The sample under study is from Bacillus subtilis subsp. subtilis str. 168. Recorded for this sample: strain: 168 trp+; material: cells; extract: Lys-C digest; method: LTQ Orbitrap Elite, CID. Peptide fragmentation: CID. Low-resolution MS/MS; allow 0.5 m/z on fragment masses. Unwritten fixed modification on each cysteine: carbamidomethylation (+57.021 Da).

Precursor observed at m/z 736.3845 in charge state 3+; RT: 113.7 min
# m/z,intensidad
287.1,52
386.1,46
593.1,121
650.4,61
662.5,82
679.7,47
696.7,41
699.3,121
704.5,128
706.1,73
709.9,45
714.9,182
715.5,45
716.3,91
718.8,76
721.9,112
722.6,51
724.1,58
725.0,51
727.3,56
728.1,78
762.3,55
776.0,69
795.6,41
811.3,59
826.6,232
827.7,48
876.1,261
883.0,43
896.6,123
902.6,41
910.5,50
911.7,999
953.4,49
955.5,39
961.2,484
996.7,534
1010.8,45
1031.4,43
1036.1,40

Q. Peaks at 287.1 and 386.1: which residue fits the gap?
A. Delta = 99.0; match: valine (V) (residue mass 99.1).

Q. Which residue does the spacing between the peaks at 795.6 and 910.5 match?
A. Difference 114.9, in line with aspartate (D) (residue mass 115.0).

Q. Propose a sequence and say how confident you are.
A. TNAVAVEDLREVDQYMLIK
Probability: 0.99

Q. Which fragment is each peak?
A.
795.6  y6
910.5  y7
704.5  y11 2+
826.6  y13 2+
876.1  y14 2+
911.7  y15 2+
961.2  y16 2+
996.7  y17 2+
287.1  b3
386.1  b4
650.4  y5-NH3

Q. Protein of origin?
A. Isoleucine--tRNA ligase (ileS, Q45477), residues 665 to 683.

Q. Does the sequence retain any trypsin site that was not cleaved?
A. Uncut after R10; total 1.